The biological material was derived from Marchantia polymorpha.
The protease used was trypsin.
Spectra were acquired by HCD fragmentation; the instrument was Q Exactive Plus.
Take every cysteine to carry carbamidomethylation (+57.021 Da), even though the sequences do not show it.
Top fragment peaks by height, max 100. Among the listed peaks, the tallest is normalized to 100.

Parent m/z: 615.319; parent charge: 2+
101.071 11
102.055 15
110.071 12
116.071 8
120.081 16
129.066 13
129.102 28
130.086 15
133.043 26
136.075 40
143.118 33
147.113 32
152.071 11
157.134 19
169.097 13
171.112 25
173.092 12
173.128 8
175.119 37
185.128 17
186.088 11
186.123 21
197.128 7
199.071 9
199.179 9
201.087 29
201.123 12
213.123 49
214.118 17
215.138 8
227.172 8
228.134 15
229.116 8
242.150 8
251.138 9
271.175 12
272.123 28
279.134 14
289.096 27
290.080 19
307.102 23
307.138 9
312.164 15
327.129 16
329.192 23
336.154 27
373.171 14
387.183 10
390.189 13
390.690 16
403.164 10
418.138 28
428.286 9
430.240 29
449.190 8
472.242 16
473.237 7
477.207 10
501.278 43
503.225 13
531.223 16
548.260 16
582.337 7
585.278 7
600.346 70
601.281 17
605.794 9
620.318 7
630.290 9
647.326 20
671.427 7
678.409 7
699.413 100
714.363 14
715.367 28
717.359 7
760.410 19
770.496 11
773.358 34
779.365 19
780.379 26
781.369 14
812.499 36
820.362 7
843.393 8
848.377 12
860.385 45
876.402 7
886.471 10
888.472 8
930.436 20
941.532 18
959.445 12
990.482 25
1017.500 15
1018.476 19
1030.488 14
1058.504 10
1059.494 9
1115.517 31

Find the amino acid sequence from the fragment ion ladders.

Precursor m/z 615.319, charge 2+, neutral mass 1228.623 Da.

For the y series, read from the C-terminus and start from water plus a proton (19.018):
y1 175.119: +156.101 = R
y3 329.192: +154.073 = a gap, perhaps G + P
y4 430.240: +101.048 = T
y5 501.278: +71.038 = A
y6 600.346: +99.068 = V
y7 699.413: +99.067 = V
y8 812.499: +113.086 = L/I
y9 941.532: +129.033 = E
From the last y ion up to MH+: 288.10 = a gap, perhaps C(+57.02) + Q

b ladder as read from the N-terminus, with a proton (1.007) as the base:
b? 129.066: +128.059 = a gap, perhaps Q, or A + G
b? 289.096: +160.030 = C(+57.02)
b? 418.138: +129.042 = E
b? 531.223: +113.085 = L/I
b? 630.290: +99.067 = V

Reading, N- to C-terminus: [128.059]CELVVAT[154.073]R (unresolved stretches are given as masses). L stands for leucine or isoleucine, which have the same mass.

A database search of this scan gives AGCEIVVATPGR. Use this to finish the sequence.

128.059: AG, 128.059 by calculation
154.073: PG, 154.074 by calculation
The peptide's calculated mass is 1228.623 Da.

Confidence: almost certain, 99%
Annotation: 175.119 -> y1; 329.192 -> y3; 430.240 -> y4; 501.278 -> y5; 600.346 -> y6; 699.413 -> y7; 812.499 -> y8; 941.532 -> y9; 129.066 -> b2; 289.096 -> b3; 418.138 -> b4; 531.223 -> b5; 630.290 -> b6; 312.164 -> y3-NH3; 582.337 -> y6-H2O; 101.071 -> a2; 503.225 -> a5; 403.164 -> internal CEI; 102.055 -> E immonium; 133.043 -> C(cam) immonium
Likely also present: AEAVSPGEWER [z=2] - 201.087 -> b2; 272.123 -> b3; 773.358 -> y6; 860.385 -> y7; 1030.488 -> y9